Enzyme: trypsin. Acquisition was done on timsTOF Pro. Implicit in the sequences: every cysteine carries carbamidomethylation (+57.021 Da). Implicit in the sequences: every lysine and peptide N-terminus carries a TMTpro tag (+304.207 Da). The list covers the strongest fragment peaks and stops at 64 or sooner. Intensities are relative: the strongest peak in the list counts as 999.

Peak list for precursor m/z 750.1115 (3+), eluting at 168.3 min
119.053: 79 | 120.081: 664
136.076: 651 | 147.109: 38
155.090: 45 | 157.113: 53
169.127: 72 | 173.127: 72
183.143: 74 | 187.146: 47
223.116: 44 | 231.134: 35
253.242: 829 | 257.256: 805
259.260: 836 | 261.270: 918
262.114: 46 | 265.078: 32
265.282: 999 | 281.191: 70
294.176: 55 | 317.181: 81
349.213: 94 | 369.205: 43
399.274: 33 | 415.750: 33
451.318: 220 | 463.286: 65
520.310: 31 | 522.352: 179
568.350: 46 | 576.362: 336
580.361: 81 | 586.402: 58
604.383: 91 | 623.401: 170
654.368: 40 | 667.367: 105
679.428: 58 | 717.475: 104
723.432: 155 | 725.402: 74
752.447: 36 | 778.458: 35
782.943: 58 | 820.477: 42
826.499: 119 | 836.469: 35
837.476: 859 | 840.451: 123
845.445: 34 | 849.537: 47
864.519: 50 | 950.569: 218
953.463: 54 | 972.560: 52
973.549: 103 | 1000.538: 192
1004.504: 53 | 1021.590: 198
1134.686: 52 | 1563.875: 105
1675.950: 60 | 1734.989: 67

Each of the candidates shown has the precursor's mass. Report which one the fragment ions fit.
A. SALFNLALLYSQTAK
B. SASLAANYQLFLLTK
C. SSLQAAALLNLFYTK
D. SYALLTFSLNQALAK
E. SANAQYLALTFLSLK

A.

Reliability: 99%
Assigned peaks:
ion	m/z
y1	451.318
y2	522.352
y3	623.401
b2	463.286
b3	576.362
b4	723.432
b5	837.476
b6	950.569
b7	1021.590
b8	1134.686
y5-H2O	820.477
imm. F	120.081
imm. Y	136.076